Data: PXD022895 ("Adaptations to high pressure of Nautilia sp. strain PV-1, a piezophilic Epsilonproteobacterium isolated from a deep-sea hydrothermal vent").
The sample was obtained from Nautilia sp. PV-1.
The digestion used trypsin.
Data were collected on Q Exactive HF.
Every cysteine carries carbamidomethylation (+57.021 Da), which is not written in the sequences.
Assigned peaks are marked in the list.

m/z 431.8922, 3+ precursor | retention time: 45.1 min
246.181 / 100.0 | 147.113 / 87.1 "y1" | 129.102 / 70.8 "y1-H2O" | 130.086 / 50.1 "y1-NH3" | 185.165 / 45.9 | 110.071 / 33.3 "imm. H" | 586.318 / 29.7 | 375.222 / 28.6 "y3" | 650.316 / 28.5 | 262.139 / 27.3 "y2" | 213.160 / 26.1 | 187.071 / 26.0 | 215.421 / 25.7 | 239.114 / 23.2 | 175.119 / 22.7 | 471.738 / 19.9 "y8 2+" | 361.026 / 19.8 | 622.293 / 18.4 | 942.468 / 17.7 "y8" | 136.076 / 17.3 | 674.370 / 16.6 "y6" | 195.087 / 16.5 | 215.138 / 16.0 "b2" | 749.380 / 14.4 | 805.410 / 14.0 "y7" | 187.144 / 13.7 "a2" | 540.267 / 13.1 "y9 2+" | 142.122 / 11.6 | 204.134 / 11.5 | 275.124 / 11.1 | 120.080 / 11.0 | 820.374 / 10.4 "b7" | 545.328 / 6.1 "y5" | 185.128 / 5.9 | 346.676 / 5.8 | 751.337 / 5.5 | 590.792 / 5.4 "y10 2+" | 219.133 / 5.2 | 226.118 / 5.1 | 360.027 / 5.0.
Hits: {"LTHHMEAVLDK": 0.99}
Modified residues: none
Mass error: +0.0 ppm
Intensity explained: 47%
Bonds covered: 10 of 10
From protein: histidine kinase (NAMH_0362, B9L827)
Position in protein: 64-74
Measured neutral mass: 1292.655 Da
Order not shown by the fragments: none